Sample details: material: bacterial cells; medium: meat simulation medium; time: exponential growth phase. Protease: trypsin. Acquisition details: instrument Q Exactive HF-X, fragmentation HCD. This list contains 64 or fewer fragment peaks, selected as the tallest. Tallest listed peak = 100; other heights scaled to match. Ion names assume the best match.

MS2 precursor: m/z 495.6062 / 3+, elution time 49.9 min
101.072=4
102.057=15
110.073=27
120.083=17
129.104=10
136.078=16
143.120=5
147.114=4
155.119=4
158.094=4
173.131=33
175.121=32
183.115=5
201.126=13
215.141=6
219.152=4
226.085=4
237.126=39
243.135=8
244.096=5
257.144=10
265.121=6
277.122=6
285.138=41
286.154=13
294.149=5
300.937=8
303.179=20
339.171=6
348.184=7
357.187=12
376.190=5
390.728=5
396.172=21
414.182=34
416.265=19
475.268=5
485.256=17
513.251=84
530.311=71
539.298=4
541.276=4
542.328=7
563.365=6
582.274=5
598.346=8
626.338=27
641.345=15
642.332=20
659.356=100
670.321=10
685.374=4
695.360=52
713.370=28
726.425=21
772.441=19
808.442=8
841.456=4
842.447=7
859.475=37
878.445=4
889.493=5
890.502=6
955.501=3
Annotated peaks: y1 (175.121), y2 (303.179), y3 (416.265), y4 (530.311), y5 (659.356), y6 (772.441), y7 (859.475), b2 (285.138), b3 (414.182), b4 (513.251), b5 (626.338), b6 (713.370), b6 2+ (357.187), b8 (955.501), y1-NH3 (158.094), y2-NH3 (286.154), y5-H2O (641.345), y5-NH3 (642.332), y7-H2O (841.456), y7-NH3 (842.447), b3-H2O (396.172), b6-H2O (695.360), b6-H2O 2+ (348.184), b7-H2O (808.442), a2 (257.144), a4 (485.256), a5 (598.346), a6 (685.374), int IS-CO (173.131), int IS-H2O (183.115), int IS (201.126), int IE-CO (215.141), int EN-H2O (226.085), int IE (243.135), int EN (244.096), int FE (277.122), int FEV (376.190), imm. Q (101.072), imm. E (102.057), imm. H (110.073), imm. F (120.083)
Possible identities:
  HFEVISIENLQR	99%
Modifications: none
Molecular formula: C66H105N19O20
Explained intensity: 82%
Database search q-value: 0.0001
Neutral mass: 1483.797 Da
Stretches of unproven order: H1-F2